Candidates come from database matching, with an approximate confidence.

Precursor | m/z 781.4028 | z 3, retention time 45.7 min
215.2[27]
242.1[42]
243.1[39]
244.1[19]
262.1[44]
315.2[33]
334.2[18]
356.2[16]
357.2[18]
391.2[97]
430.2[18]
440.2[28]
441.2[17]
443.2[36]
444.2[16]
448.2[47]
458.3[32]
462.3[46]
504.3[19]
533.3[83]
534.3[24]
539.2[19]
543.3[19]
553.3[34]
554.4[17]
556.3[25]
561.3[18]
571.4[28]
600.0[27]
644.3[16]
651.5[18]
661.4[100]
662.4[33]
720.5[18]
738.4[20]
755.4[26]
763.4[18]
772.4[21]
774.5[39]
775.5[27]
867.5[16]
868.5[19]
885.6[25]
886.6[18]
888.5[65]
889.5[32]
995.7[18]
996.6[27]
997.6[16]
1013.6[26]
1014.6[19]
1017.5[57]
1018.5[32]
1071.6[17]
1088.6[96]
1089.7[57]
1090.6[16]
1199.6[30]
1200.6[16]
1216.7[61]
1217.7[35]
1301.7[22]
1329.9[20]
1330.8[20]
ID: LENTISNLQIQAENLQAAESR (confidence 0.99)
Modified residues: none
Molecular formula: C97H164N30O37
Calculated monoisotopic mass: 2341.1874 Da
Mass error: -0.3 ppm
Matched intensity: 71%
Cleavages seen: 16 of 20
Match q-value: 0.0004
From protein: Flagellin (DVU_2082, Q72AB5)
Measured neutral mass: 2341.187 Da
Identified fragments: 215.2 a2, 262.1 y2, 357.2 b3, 391.2 y3, 440.2 b4-H2O, 458.3 b4, 462.3 y4, 533.3 y5, 534.3 y5 M+1, 543.3 a5, 571.4 b5, 600.0 y11-H2O++, 661.4 y6, 662.4 y6 M+1, 720.5 y13-H2O++, 755.4 b7-NH3, 772.4 b7, 774.5 y7, 867.5 b8-H2O, 868.5 b8-NH3, 885.6 b8, 888.5 y8, 889.5 y8 M+1, 995.7 b9-H2O, 996.6 b9-NH3, 997.6 b9-NH3 M+1, 1013.6 b9, 1014.6 b9 M+1, 1017.5 y9, 1018.5 y9 M+1, 1071.6 y10-NH3, 1088.6 y10, 1089.7 y10 M+1, 1199.6 y11-NH3, 1200.6 y11-NH3 M+1, 1216.7 y11, 1217.7 y11 M+1, 1329.9 y12, 1330.8 y12 M+1

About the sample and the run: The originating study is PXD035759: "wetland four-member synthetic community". Sample details: organism: Ruminiclostridium cellulolyticum + Desulfovibrio vulgaris + Methanospirillum hungatei + Methanosaeta concilii; strain: H10 + Hildenborough + JF-1 + GP6; material: cells (quad-culture cell pellet); medium: modified VM medium with 10 g/L cellulose. Proteolysis was carried out with trypsin. Setup: LTQ Orbitrap Elite, HCD. Fragment m/z values are accurate only to about 0.5.